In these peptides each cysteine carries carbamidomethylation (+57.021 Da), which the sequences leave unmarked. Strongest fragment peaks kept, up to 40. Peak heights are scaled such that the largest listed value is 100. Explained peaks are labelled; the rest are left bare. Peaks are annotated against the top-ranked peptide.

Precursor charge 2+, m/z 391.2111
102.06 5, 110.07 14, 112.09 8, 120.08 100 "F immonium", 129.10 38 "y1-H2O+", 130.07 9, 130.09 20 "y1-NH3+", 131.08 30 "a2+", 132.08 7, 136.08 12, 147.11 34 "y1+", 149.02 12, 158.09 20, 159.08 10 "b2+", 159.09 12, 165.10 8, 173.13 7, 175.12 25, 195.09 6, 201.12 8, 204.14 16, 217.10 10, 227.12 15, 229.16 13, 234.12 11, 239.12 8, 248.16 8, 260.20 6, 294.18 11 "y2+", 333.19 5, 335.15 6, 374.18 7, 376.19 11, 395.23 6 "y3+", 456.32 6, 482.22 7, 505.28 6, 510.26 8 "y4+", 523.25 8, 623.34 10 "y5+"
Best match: SALDTFK
Conf.: confident
Runners-up: nothing close
Formula: C35H56N8O12
Monoisotopic mass: 780.4018 Da
Mass error: +7.5 ppm
Backbone bonds with an ion: 5 of 6
From protein: Ribosome assembly factor mrt4 (MRT4, Q5AC00)
Organism: Candida albicans
Precursor neutral mass: 780.408 Da

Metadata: Source species: Candida albicans. Enzymatic digestion was performed using trypsin. Instrument: LTQ Orbitrap Elite, HCD.